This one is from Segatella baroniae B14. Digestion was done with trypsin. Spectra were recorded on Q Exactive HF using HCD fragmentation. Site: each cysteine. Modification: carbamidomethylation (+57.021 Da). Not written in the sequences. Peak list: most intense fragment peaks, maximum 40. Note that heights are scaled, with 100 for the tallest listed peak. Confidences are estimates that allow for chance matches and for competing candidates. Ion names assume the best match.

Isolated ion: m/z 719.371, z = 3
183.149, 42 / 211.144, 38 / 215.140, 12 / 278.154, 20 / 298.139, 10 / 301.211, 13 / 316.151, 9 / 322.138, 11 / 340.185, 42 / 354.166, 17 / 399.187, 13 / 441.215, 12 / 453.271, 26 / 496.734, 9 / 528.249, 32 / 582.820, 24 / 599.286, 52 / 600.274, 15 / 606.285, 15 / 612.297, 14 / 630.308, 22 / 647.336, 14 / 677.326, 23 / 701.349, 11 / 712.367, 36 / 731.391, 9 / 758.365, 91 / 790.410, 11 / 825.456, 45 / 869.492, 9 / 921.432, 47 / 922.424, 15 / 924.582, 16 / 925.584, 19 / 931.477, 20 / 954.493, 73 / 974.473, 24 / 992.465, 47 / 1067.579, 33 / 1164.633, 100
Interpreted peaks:
183.149: internal-PI-CO
211.144: internal-PI
278.154: y2
298.139: b3-H2O
316.151: b3
322.138: internal-ASY
340.185: internal-PIE
441.215: y3
453.271: internal-PIEL
496.734: b9^2
528.249: y4
582.820: y10^2
599.286: y5
612.297: b6-H2O
630.308: b6
712.367: y6
758.365: b7
790.410: y14-H2O^2
825.456: y7
921.432: b8
931.477: b17-NH3^2
954.493: y8
992.465: b9
1067.579: y9
1164.633: y10
Suggested sequence: S[+27.9949]SIDKAQYAPIELIASYMK
Est. probability: 30%
Runners-up: SS[+27.9949]IDKAQYAPIELIASYMK [30%]; [+27.9949]-SSIDKAQYAPIELIASYMK [30%]
The site of the modification is ambiguous.
Source protein: Putative immunoreactive 43 kDa antigen PG32 (PBR_2501, D8DZE1); Precursor neutral mass: 2155.091 Da